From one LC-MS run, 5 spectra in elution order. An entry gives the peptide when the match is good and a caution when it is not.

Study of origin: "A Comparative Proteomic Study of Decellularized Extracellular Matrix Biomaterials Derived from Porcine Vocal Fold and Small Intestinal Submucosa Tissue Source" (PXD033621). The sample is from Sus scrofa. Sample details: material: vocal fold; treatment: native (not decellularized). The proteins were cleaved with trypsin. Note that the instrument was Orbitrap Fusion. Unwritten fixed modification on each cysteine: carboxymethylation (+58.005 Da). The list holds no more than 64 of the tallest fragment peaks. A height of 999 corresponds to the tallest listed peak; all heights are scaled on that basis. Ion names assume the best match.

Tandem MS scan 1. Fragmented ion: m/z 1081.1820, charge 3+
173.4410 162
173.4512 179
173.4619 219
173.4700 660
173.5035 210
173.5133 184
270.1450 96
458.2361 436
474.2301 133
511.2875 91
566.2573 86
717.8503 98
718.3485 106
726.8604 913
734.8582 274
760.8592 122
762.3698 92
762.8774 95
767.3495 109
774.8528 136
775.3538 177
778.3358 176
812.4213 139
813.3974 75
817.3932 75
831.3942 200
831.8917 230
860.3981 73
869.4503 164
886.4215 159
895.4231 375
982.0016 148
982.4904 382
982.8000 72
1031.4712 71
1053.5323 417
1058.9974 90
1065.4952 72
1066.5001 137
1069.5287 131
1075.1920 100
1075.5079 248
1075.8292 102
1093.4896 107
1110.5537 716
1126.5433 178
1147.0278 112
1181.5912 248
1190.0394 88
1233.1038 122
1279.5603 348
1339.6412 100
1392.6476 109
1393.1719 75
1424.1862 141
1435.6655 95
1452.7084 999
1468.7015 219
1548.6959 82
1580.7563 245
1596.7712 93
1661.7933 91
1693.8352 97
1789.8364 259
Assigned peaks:
| m/z | ion |
|---|---|
| 458.24 | y4 |
| 812.42 | y8 |
| 869.45 | y9 +G |
| 1053.53 | y11 +PS |
| 1110.55 | y12 +G |
| 1181.59 | y13 +A |
| 1339.64 | y15 +GT |
| 1452.71 | y16 +P[Oxidation] |
| 726.86 | y16++ |
| 762.37 | y17++ +A |
| 1580.76 | y18 +G |
| 1693.84 | y19 +L |
| 982.00 | y22++ +P[Oxidation]GV |
| 566.26 | b7 |
| 1093.49 | b12 |
| 1279.56 | b14 +GE |
| 1548.70 | b17 +P[Oxidation]GV |
| 774.85 | b17++ |
| 1661.79 | b18 +L |
| 831.39 | b18++ |
| 1789.84 | b20 +GA |
| 895.42 | b20++ |
| 1066.50 | b24++ |
| 1392.65 | b32++ |
| 1435.67 | y16-NH3 |
| 717.85 | y16-H2O++ |
| 718.35 | y16-NH3++ |
| 886.42 | b20-H2O++ |
| 1065.50 | a12 |
| 1075.19 | precursor-H2O+++ |
| 1075.51 | precursor-NH3+++ |
| 270.15 | int P[Oxidation]GV |
| 511.29 | int P[Oxidation]GVLGA |
| 762.88 | y17++ M+1 |
| 775.35 | b17++ M+1 |
| 831.89 | b18++ M+1 |
Best candidate: GPSGPP[Oxidation]GP[Oxidation]DGNKGEP[Oxidation]GVLGAP[Oxidation]GTAGPSGPSGLPGER
Confidence: unlikely, 30%

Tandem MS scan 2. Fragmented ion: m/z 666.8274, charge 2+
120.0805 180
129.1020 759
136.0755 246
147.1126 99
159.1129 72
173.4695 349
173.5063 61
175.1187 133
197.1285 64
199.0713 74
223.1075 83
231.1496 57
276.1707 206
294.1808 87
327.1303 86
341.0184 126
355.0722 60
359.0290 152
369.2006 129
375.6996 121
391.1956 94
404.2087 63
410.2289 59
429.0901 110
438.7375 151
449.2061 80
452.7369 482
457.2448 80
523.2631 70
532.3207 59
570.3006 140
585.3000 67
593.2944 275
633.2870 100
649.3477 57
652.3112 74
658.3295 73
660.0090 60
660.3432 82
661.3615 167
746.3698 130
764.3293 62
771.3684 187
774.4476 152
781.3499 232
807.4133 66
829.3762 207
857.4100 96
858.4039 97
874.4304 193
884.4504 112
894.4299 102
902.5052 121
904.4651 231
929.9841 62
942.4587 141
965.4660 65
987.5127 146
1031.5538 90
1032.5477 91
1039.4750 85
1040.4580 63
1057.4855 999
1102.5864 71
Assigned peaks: no assignments
Best candidate: not identified

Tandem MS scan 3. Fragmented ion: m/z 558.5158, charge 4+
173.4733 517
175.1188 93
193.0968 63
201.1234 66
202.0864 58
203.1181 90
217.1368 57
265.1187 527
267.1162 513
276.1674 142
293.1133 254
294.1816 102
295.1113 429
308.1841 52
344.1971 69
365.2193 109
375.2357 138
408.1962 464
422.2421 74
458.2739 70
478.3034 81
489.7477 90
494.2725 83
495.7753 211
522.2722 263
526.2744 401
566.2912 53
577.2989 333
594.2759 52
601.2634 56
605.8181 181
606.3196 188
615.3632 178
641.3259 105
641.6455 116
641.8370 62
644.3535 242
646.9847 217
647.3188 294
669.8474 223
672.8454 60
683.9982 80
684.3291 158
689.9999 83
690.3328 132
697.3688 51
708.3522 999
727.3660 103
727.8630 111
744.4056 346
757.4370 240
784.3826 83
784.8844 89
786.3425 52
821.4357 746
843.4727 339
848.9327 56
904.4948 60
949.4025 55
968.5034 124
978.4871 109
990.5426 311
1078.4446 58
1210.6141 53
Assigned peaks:
| m/z | ion |
|---|---|
| 294.18 | y2 +FK |
| 365.22 | y3 +A |
| 478.30 | y4 +L |
| 615.36 | y5 +H |
| 308.18 | y5++ |
| 744.41 | y6 +E |
| 843.47 | y7 +V |
| 422.24 | y7++ |
| 990.54 | y8 +F |
| 495.78 | y8++ |
| 605.82 | y10++ +GY |
| 669.85 | y12++ +GA |
| 727.37 | y13++ +N[Deamidated] |
| 784.38 | y14++ +N |
| 646.98 | y17+++ +NEK |
| 690.00 | y18+++ +E |
| 293.11 | b2 +YE |
| 1078.44 | b10 |
| 265.12 | a2 |
| 606.32 | y10++ M+1 |
| 647.32 | y17+++ M+1 |
| 690.33 | y18+++ M+1 |
| 727.86 | y13++ M+1 |
| 784.88 | y14++ M+1 |
Best candidate: YENEKNN[Deamidated]GAGYFVEHLAFK
Confidence: probable, 95%

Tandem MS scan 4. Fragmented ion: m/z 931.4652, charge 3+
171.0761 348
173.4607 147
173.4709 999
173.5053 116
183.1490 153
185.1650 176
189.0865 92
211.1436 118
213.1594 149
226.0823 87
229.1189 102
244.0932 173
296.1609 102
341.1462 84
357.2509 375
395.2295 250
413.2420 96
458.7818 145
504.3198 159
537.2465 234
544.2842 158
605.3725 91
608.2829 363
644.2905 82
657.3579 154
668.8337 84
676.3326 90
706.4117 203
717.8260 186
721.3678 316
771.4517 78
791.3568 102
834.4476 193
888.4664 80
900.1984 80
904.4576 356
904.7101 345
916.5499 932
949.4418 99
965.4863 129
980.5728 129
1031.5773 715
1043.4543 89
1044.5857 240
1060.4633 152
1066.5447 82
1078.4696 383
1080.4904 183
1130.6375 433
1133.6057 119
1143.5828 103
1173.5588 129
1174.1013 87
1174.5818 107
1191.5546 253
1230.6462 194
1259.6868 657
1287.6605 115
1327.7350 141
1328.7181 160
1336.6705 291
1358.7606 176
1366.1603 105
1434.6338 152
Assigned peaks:
| m/z | ion |
|---|---|
| 357.25 | y3 +PLK |
| 504.32 | y4 +F |
| 605.37 | y5 +T |
| 706.41 | y6 +T |
| 916.55 | y8 +PI |
| 458.78 | y8++ |
| 1031.58 | y9 +D |
| 1130.64 | y10 +V |
| 1259.69 | y11 +E |
| 1358.76 | y12 +V |
| 213.16 | b2 +IV |
| 676.33 | b6 |
| 791.36 | b7 +D |
| 949.44 | b9 +GT |
| 1078.47 | b10 +E |
| 1191.55 | b11 +I |
| 1434.63 | b13 +NE |
| 1060.46 | b10-H2O |
| 1173.56 | b11-H2O |
| 185.17 | a2 |
| 183.15 | int PI-CO |
| 211.14 | int PI |
| 226.08 | int NE-H2O |
| 229.12 | int EV |
| 244.09 | int NE |
| 413.24 | int PITT |
| 657.36 | int PITTFP |
Best candidate: IVYN[Deamidated]NADGTEINEVEVDPITTFPLK
Confidence: possible, 55%
Competing matches: IVYNN[Deamidated]ADGTEINEVEVDPITTFPLK - possible, 40%
Same sequence; the site is what is uncertain.

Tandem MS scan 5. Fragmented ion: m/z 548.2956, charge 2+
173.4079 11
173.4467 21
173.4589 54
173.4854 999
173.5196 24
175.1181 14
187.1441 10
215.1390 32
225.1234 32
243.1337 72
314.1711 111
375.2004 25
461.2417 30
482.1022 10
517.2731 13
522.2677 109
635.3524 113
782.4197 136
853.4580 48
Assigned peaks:
| m/z | ion |
|---|---|
| 175.12 | y1 +R |
| 375.20 | y3 +AE |
| 522.27 | y4 +F |
| 635.35 | y5 +L |
| 782.42 | y6 +F |
| 853.46 | y7 +A |
| 243.13 | b2 +[Formyl]-TL |
| 314.17 | b3 +A |
| 461.24 | b4 +F |
| 225.12 | b2-H2O |
| 215.14 | a2 |
Best candidate: [Formyl]-TLAFLFAER
Confidence: probable, 85%